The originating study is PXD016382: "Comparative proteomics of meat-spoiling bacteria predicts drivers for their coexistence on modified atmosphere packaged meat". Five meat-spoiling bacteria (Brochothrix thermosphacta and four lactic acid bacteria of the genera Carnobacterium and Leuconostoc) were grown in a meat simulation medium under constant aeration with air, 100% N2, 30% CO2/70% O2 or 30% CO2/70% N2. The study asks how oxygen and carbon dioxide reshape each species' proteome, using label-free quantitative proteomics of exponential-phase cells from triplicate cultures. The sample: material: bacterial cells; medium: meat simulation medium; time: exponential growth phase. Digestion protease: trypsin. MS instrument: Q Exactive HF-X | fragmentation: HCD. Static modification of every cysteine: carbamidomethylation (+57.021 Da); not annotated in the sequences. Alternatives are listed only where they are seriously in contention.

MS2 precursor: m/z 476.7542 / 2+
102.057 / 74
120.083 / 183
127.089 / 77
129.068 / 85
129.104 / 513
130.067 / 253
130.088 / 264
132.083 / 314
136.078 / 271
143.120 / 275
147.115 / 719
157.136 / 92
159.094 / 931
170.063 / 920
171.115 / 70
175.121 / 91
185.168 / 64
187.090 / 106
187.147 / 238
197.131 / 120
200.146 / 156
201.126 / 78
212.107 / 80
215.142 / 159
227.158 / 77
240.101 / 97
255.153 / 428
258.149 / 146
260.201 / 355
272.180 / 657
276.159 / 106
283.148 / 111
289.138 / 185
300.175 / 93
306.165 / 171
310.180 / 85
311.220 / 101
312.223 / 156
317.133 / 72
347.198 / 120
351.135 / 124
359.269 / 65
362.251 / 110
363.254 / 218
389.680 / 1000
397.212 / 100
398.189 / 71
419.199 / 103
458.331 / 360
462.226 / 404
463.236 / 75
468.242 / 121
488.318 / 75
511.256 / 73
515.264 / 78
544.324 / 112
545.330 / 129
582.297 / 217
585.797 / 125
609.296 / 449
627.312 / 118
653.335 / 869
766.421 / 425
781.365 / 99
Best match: WLAANSYK, probability 99%
PTMs: none | Calculated mass: 951.4814 Da | Precursor mass error: +13.0 ppm | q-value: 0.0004
Assignments:
102.057 / 74 ?
120.083 / 183 ?
127.089 / 77 ?
129.068 / 85 ?
129.104 / 513 y1-H2O
130.067 / 253 ?
130.088 / 264 y1-NH3
132.083 / 314 ?
136.078 / 271 imm. Y
143.120 / 275 ?
147.115 / 719 y1
157.136 / 92 ?
159.094 / 931 imm. W
170.063 / 920 ?
171.115 / 70 ?
175.121 / 91 ?
185.168 / 64 ?
187.090 / 106 ?
187.147 / 238 ?
197.131 / 120 ?
200.146 / 156 ?
201.126 / 78 ?
212.107 / 80 ?
215.142 / 159 ?
227.158 / 77 ?
240.101 / 97 ?
255.153 / 428 ?
258.149 / 146 ?
260.201 / 355 ?
272.180 / 657 a2
276.159 / 106 ?
283.148 / 111 ?
289.138 / 185 ?
300.175 / 93 b2
306.165 / 171 ?
310.180 / 85 y2
311.220 / 101 ?
312.223 / 156 ?
317.133 / 72 ?
347.198 / 120 ?
351.135 / 124 ?
359.269 / 65 ?
362.251 / 110 ?
363.254 / 218 ?
389.680 / 1000 ?
397.212 / 100 y3
398.189 / 71 ?
419.199 / 103 ?
458.331 / 360 ?
462.226 / 404 ?
463.236 / 75 ?
468.242 / 121 parent-NH3++
488.318 / 75 ?
511.256 / 73 y4
515.264 / 78 ?
544.324 / 112 ?
545.330 / 129 ?
582.297 / 217 y5
585.797 / 125 ?
609.296 / 449 ?
627.312 / 118 ?
653.335 / 869 y6
766.421 / 425 y7
781.365 / 99 ?